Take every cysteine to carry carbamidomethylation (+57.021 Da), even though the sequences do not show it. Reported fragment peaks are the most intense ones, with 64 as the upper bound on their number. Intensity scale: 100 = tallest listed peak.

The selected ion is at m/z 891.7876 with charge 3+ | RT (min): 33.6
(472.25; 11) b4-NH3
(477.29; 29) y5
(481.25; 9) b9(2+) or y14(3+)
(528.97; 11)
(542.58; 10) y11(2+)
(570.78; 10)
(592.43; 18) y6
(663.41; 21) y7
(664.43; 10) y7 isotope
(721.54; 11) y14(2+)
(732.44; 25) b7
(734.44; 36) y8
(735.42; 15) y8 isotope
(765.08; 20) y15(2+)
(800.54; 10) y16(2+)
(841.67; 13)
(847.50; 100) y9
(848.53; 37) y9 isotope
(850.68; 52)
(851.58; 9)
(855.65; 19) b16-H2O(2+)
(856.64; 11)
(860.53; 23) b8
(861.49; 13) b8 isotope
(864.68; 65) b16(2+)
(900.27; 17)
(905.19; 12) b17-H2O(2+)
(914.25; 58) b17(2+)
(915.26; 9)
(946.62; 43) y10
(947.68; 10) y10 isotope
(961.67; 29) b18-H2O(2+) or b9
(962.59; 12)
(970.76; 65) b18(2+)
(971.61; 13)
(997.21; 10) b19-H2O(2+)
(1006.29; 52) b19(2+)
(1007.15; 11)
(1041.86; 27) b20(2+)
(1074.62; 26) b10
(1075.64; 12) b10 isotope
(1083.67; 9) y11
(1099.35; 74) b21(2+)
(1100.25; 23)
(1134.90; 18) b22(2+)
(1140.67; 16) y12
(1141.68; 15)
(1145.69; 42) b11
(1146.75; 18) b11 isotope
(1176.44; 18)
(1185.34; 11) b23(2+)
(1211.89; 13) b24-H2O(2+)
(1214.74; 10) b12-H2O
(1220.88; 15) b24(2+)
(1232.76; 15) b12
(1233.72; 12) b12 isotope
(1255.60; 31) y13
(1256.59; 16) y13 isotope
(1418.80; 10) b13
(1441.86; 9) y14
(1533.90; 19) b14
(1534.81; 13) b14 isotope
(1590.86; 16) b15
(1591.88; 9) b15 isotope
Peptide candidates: {"RQFGSGVQTLASWDGHVLAADATASK": "almost certain"}
Monoisotopic mass: 2672.3307 Da
Error: +3.8 ppm
Matched intensity: 84%
Protein match: Lipoprotein (MXAN_6577, Q1CY24)
Protein positions: 187-212
Observed mass: 2672.341 Da
Order not fixed by the main ion series: R1-V7, T9-L10, S25-K26

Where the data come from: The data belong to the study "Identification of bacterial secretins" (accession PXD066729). Experimental condition: organism: Microcoleus autumnalis (Phormidium autumnale); material: cell envelope. Protein cleavage by trypsin. Measured on LTQ Orbitrap Elite (CID). Fragment masses are of low resolution, good to about 0.5 m/z.